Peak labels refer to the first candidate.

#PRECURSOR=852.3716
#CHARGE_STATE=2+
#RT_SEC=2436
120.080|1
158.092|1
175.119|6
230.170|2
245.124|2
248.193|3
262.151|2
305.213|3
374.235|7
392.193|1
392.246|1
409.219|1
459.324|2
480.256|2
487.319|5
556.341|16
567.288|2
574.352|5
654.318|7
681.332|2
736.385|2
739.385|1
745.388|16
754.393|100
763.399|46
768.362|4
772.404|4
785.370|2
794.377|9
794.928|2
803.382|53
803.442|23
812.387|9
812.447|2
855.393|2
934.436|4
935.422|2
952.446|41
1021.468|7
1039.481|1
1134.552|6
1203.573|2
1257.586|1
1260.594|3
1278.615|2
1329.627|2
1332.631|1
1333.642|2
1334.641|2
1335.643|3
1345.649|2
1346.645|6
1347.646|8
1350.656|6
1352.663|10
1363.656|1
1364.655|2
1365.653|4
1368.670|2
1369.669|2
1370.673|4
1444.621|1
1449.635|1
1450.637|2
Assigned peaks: 175.12 (y1 +R), 262.15 (y2 +S), 409.22 (y3 +F), 480.26 (y4 +A), 567.29 (y5 +S), 681.33 (y6 +N), 768.36 (y7 +S), 855.39 (y8 +S), 952.45 (y9 +P), 158.09 (y1-NH3), 245.12 (y2-NH3), 392.19 (y3-NH3), 934.44 (y9-H2O), 935.42 (y9-NH3), 1021.47 (y10-H3PO4), 1134.55 (y11-H3PO4), 487.32 (b2-H3PO4), 654.32 (b3-H3PO4), 1039.48 (b7-H3PO4), 803.38 (precursor-H3PO4^2), 120.08 (imm F), 305.21 (tag ion)
Proposed peptides:
1. (tmtpro)-S(ph)LS(ph)PSSNSAFSR, 0.99
Share of listed intensity explained: 32%
Bonds covered: 9 of 11
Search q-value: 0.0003
Organism: Homo sapiens
Measured neutral mass: 1702.729 Da
Stretches of unproven order: S1-S3

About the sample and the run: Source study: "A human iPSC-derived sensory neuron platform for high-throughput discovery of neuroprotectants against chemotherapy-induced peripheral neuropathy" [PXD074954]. The sample was taken from Homo sapiens. The sample was digested using trypsin. Acquisition: HCD on Orbitrap Ascend.